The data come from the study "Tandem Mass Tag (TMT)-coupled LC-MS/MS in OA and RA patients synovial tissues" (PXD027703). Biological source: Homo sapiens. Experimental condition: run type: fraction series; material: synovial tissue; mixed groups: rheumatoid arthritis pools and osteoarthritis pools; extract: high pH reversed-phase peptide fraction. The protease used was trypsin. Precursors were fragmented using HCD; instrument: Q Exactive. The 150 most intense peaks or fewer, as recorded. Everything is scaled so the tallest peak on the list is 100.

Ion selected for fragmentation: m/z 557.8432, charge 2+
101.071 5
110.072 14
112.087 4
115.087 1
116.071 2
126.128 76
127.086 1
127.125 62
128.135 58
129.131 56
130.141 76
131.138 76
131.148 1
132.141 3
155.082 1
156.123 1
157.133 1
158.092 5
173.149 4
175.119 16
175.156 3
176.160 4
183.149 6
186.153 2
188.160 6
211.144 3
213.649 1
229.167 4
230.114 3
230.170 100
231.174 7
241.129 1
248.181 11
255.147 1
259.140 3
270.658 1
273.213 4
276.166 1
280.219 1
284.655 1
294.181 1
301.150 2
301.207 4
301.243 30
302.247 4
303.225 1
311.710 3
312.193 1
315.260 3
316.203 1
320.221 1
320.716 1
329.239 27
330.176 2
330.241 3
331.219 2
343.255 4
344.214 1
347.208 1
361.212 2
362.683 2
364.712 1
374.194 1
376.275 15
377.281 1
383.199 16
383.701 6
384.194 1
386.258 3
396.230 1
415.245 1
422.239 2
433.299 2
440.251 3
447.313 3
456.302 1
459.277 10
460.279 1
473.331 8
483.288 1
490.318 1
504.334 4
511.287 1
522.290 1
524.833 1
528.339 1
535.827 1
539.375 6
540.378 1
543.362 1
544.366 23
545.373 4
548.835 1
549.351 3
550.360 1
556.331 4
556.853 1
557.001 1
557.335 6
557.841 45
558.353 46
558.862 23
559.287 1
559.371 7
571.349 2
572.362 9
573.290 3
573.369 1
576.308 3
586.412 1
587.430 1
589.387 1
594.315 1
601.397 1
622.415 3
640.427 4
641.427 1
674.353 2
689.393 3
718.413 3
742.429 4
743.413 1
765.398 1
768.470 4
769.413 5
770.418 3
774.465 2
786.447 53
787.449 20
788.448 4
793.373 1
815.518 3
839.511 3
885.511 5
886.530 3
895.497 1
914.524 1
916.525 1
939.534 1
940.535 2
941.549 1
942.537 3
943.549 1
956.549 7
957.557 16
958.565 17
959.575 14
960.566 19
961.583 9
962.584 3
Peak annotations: {"175.119": "y1", "276.166": "y2", "347.208": "y3", "576.308": "y5", "689.393": "y6", "786.447": "y7", "329.239": "b1", "539.375": "b3", "640.427": "b4", "839.511": "b6", "158.092": "y1-17", "259.140": "y2-17", "330.176": "y3-17", "769.413": "y7-17", "622.415": "b4-18", "301.243": "a1", "548.835": "p-18(2+)", "557.841": "p(2+)", "294.181": "int. PLT-18", "301.150": "int. TQA", "312.193": "int. PLT", "440.251": "int. PLTQ", "511.287": "int. PLTQA", "101.071": "Q immonium", "112.087": "R-17 immonium", "230.170": "tag ion", "126.128": "tag reporter", "127.125": "tag reporter", "128.135": "tag reporter", "129.131": "tag reporter", "130.141": "tag reporter", "131.138": "tag reporter", "131.148": "tag reporter", "132.141": "tag reporter M+1", "231.174": "tag ion M+1", "302.247": "a1 M+1", "330.241": "b1 M+1", "540.378": "b3 M+1", "641.427": "b4 M+1", "770.418": "y7-17 M+1", "787.449": "y7 M+1", "788.448": "y7 M+2"}
Hits:
1. (tmt)-VPLTQATR | 99%
Molecular formula: C46[13C]4H88N13[15N]O14
Calculated mass: 1113.6709 Da
Precursor mass error: +0.9 ppm
Cleavages seen: 7 of 7
Protein's organism: Homo sapiens
Residues the ladder does not order: none